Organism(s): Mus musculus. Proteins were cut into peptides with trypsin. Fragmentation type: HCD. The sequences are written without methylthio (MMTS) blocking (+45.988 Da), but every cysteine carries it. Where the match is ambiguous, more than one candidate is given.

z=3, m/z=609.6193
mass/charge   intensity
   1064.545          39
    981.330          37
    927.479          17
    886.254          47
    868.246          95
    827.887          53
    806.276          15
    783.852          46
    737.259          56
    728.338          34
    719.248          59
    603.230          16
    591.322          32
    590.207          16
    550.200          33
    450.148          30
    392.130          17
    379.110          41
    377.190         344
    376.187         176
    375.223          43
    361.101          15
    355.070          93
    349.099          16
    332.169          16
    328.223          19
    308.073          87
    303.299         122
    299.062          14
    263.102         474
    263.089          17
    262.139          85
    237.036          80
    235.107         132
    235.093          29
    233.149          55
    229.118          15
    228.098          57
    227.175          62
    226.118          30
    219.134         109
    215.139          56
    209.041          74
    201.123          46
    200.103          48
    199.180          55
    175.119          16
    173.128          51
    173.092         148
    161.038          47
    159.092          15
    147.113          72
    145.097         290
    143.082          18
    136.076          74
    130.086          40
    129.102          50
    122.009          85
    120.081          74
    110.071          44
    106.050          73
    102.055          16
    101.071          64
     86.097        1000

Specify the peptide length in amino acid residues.
Length: 15 residues.

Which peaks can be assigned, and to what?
[(86.097, "Imm-L/I"), (145.097, "a2+"), (173.092, "b2+"), (262.139, "y2+"), (120.081, "Imm-F"), (136.076, "Imm-Y"), (147.113, "y1+"), (101.071, "Imm-Q"), (827.887, "y13++"), (129.102, "y1-H2O+"), (783.852, "y12-NH3++"), (110.071, "Imm-H"), (375.223, "y3+"), (130.086, "y1-NH3+"), (1064.545, "y8+"), (728.338, "y11++"), (226.118, "b3-H2O+"), (927.479, "y7+"), (392.130, "int CLE"), (349.099, "int AQC"), (102.055, "Imm-E")]

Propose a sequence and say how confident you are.
1) TAAQCLEHYEFLLDK 99%

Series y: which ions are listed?
y1, y2, y3, y7, y8, y11 and y13.

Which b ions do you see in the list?
b2.

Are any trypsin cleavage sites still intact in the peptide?
No.